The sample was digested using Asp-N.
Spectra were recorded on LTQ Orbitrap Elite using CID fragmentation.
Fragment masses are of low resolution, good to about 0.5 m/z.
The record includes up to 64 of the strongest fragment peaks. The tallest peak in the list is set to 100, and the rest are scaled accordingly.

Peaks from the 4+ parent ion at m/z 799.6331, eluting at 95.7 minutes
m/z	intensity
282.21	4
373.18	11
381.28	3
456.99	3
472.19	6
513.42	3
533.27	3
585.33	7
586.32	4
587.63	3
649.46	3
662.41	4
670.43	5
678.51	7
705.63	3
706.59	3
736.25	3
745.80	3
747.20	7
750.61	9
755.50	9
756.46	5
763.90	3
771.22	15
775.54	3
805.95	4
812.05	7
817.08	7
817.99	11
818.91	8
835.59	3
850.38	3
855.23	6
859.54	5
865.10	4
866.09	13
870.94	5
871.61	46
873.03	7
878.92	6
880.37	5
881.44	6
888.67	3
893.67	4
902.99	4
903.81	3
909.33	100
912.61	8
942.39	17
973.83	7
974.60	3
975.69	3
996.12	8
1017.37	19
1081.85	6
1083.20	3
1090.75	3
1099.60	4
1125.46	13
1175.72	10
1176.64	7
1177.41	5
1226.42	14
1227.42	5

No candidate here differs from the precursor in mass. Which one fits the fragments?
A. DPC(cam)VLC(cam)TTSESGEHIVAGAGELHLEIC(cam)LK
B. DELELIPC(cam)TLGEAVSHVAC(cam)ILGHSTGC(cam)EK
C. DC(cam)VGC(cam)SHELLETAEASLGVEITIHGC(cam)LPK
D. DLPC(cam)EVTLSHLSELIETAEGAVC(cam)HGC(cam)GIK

Option A.

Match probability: 0.99
Annotated peaks:
533.27 y4
662.41 y5
775.54 y6
912.61 y7
755.50 y14(2+)
1125.46 y21(2+)
750.61 y21(3+)
1175.72 y22(2+)
1226.42 y23(2+)
817.99 y23(3+)
373.18 b3
472.19 b4
585.33 b5
893.67 b16(2+)
1017.37 y19(2+) or b28(3+)